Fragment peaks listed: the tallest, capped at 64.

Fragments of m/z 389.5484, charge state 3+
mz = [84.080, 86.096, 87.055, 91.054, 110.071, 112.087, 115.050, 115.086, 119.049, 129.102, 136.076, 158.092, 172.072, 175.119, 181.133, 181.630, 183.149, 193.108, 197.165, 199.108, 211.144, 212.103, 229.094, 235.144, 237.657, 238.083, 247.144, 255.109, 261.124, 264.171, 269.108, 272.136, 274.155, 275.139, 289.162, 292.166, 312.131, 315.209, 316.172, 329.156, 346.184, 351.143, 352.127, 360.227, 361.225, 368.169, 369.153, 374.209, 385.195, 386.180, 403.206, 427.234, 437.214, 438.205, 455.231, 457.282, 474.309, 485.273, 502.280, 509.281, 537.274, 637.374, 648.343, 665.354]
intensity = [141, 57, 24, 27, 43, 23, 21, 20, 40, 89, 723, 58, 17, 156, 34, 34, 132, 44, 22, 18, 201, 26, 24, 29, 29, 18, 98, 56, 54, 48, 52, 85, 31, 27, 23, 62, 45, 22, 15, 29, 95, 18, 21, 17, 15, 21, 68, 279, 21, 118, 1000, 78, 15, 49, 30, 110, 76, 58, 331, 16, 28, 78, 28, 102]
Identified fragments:
- y1+ +R, 175.119
- y2+ +N, 289.162
- y3+ +G, 346.184
- y4+ +G, 403.206
- b2+ +KY, 292.166
- y1-NH3+, 158.092
- y2-NH3+, 272.136
- y3-NH3+, 329.156
- y4-H2O+, 385.195
- y4-NH3+, 386.180
- b2-H2O+, 274.155
- b2-NH3+, 275.139
- b4-NH3+, 485.273
- b5-NH3+, 648.343
- b6-NH3++, 374.209
- a2+, 264.171
- a3+, 361.225
- internal GG, 115.050
- internal GN, 172.072
- internal PI-CO, 183.149
- internal PI, 211.144
- internal GGN, 229.094
- internal YP, 261.124
- internal YPIY, 537.274
- K-NH3 immonium, 84.080
- L/I immonium, 86.096
- N immonium, 87.055
- R-NH3 immonium, 112.087
- Y immonium, 136.076
Best candidate: KYPIYVGGNR
Est. probability: 99%
Other candidates: none
Modified residues: none
Elemental formula: C54H83N15O14
Theoretical neutral mass: 1165.6244 Da
Error: -0.9 ppm
Intensity explained: 67%
Termini: one end was not made by the enzyme
Residues the ladder does not order: K1-Y2, P3-V6

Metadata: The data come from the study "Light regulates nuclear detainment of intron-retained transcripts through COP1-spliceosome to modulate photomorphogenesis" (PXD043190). Sampled organism(s): Arabidopsis thaliana. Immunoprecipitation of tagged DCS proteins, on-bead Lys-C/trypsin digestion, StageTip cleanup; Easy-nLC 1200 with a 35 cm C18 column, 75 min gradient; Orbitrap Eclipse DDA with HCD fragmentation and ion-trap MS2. Digestion enzyme: trypsin. The method of fragmentation was HCD.